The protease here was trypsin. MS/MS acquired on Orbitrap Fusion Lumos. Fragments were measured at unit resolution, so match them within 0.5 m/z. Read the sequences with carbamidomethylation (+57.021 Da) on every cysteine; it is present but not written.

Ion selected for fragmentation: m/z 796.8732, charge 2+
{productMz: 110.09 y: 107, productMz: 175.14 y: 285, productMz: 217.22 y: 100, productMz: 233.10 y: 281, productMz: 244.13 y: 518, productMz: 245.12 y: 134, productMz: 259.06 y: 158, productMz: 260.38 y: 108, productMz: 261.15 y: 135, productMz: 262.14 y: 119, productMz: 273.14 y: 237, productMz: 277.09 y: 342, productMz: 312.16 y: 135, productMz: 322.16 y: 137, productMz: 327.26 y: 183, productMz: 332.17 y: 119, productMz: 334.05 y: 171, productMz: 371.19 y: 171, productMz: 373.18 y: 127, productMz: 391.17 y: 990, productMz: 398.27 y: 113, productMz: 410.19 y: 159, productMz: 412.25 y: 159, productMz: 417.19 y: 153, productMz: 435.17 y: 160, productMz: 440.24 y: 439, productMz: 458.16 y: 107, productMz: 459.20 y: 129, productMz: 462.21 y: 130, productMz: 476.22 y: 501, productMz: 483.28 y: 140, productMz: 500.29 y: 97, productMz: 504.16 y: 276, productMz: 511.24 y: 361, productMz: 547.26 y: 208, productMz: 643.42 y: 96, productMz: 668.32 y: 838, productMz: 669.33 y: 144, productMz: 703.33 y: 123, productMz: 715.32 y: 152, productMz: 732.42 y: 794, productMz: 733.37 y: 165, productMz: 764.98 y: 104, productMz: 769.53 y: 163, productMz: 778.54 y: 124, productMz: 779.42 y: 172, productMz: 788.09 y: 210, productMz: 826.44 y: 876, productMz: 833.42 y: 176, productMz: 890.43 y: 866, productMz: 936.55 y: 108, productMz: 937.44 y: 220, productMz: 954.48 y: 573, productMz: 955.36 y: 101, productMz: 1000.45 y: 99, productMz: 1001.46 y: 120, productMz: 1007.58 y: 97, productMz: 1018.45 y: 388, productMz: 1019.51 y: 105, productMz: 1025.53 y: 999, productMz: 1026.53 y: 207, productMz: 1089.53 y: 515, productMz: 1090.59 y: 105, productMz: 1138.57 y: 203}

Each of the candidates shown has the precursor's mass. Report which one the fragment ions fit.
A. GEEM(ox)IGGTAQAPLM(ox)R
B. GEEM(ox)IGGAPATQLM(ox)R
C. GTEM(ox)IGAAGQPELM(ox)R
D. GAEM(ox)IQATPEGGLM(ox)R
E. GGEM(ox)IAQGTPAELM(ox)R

GGEM(ox)IAQGTPAELM(ox)R, labeled E. Matched b and y fragment ions: 3 for A, 4 for B, 4 for C, 5 for D and 13 for E.

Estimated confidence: almost certain, 99%
Explained peaks: y1 (175.14), b3 (244.13), y2 (322.16), b4-H2O (373.18), b4 (391.17), y3-H2O or y7++ (417.19), y3 (435.17), a5 (476.22), b5 (504.16), a6 or y4-NH3 (547.26), b7 (703.33), y6-NH3 (715.32), y6 (732.42), y6 13C (733.37), prec-H2O++ (788.09), y7 (833.42), y8 (890.43), y9-H2O (1000.45), y9-NH3 or a11 (1001.46), y9 (1018.45), y9 13C (1019.51), y10 (1089.53), y10 13C (1090.59)